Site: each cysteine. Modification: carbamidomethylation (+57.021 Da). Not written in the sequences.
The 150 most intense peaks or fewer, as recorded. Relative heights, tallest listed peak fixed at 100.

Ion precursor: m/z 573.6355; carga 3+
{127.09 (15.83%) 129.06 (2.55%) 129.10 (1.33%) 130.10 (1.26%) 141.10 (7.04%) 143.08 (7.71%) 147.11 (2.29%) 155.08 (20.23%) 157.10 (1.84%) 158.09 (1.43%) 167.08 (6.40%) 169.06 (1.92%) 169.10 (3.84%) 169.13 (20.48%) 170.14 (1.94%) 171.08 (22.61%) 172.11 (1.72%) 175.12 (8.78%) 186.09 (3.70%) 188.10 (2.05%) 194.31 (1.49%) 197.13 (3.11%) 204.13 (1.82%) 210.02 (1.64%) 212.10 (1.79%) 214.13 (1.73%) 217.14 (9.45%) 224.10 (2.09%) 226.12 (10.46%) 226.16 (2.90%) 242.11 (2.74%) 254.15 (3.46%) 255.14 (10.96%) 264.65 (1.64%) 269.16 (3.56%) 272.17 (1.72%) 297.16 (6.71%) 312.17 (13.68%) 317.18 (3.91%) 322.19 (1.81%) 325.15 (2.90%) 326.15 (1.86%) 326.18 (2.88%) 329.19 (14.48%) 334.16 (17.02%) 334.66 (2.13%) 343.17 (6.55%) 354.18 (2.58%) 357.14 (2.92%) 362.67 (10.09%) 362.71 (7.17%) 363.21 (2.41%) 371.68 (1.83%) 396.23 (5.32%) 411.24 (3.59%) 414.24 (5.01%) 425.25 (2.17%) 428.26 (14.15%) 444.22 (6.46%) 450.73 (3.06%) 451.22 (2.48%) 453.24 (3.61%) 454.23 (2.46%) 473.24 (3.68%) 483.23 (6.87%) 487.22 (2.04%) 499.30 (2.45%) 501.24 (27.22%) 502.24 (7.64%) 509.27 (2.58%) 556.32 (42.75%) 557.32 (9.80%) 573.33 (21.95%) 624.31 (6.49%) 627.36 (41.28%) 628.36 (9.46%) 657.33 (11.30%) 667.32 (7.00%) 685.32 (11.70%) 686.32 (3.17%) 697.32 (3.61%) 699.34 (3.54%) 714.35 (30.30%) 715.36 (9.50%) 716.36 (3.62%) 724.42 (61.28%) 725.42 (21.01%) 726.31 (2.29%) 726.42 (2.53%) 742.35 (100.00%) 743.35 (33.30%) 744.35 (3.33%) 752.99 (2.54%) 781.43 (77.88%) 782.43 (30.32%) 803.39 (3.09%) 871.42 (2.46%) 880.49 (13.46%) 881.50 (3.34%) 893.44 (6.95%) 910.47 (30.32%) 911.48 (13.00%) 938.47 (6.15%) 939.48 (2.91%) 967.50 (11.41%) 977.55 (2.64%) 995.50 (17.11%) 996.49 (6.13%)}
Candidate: RGETGPSGPVGPAGAVGPR
Estimated confidence: 0.99
Theoretical neutral mass: 1717.8860 Da | Error: -0.8 ppm | Intensity explained: 84% | Bond coverage: 16 of 18 | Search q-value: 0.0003 | Order not fixed by the main ion series: R1-G2, P6-S7
Peaks accounted for: 127.09 internal-GP-CO | 129.06 internal-AG | 129.10 internal-VG-CO | 141.10 internal-PA-CO | 155.08 internal-GP | 157.10 internal-VG | 158.09 y1-NH3+ | 169.10 internal-PA | 169.13 internal-PV-CO | 170.14 internal-PV-CO M+1 | 175.12 y1+ | 197.13 internal-PV | 214.13 b2+ | 224.10 internal-GPS-H2O | 226.12 internal-GPA | 242.11 internal-GPS | 254.15 internal-GPV | 255.14 y2-NH3+ | 272.17 y2+ | 297.16 internal-PAGA | 312.17 y3-NH3+ | 326.15 b3-NH3+ | 329.19 y3+ | 334.16 b7-H2O++ | 334.66 b7-H2O++ M+1 | 343.17 b3+ | 362.67 b8-H2O++ | 362.71 y8++ | 363.21 y8++ M+1 | 371.68 b8++ | 411.24 y4-NH3+ | 428.26 y4+ | 444.22 b4+ | 453.24 internal-PAGAVG | 473.24 a5+ | 483.23 b5-H2O+ | 499.30 y5+ | 501.24 b5+ | 502.24 b5+ M+1 | 509.27 y12-NH3++ | 556.32 y6+ | 557.32 y6+ M+1 | 627.36 y7+ | 628.36 y7+ M+1 | 657.33 a7+ | 667.32 b7-H2O+ | 685.32 b7+ | 686.32 b7+ M+1 | 714.35 a8+ | 715.36 a8+ M+1 | 716.36 a8+ M+2 | 724.42 y8+ | 725.42 y8+ M+1 | 726.42 y8+ M+2 | 742.35 b8+ | 743.35 b8+ M+1 | 744.35 b8+ M+2 | 781.43 y9+ | 782.43 y9+ M+1 | 880.49 y10+ | 910.47 a10+ | 911.48 a10+ M+1 | 938.47 b10+ | 939.48 b10+ M+1 | 967.50 a11+ | 977.55 y11+ | 995.50 b11+ | 996.49 b11+ M+1

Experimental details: Sample from Homo sapiens. Recorded for this sample: material: skin, hip. Proteins were cut into peptides with trypsin. Source instrument: LTQ Orbitrap Velos.